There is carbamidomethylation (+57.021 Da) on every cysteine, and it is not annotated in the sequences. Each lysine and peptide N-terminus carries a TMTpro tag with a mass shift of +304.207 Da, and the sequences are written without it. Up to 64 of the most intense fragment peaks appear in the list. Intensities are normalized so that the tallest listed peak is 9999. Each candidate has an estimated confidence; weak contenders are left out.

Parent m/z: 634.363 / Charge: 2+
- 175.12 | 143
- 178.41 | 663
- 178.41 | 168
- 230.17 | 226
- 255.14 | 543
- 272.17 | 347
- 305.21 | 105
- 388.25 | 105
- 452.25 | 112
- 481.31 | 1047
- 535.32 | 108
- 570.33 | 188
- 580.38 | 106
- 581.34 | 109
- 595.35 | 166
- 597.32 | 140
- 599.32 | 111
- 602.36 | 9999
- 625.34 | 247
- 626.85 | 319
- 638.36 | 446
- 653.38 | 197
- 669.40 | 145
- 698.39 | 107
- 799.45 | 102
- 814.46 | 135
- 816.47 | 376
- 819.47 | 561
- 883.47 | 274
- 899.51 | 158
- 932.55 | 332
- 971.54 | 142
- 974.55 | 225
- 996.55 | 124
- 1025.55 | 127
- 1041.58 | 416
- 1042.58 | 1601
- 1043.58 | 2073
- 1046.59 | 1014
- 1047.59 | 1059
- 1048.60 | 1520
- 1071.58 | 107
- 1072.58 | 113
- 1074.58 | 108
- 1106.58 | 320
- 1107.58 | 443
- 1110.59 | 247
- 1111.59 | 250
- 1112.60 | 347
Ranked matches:
  M(ox)FVGQIPR (prob. 0.90)
Chemical formula: C51[13C]7H95N13[15N]2O14S | Share of listed intensity explained: 49% | Bonds covered: 6 of 7 | Measured neutral mass: 1266.711 Da | Residues whose order the peaks leave open: G4-Q5
Peak identities: 175.12 (y1), 255.14 (y2-NH3), 272.17 (y2), 305.21 (intact tag), 452.25 (b1), 535.32 (b2-CH4SO), 570.33 (y5), 599.32 (b2), 602.36 (parent-CH4SO(2+)), 669.40 (y6), 698.39 (b3), 799.45 (y7-NH3), 816.47 (y7), 819.47 (b5-CH4SO), 883.47 (b5), 932.55 (b6-CH4SO), 996.55 (b6)

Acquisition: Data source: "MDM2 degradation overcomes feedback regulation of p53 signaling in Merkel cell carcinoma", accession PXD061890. The biological material was derived from Homo sapiens. The protease here was trypsin. Instrument: Orbitrap Fusion Lumos, HCD.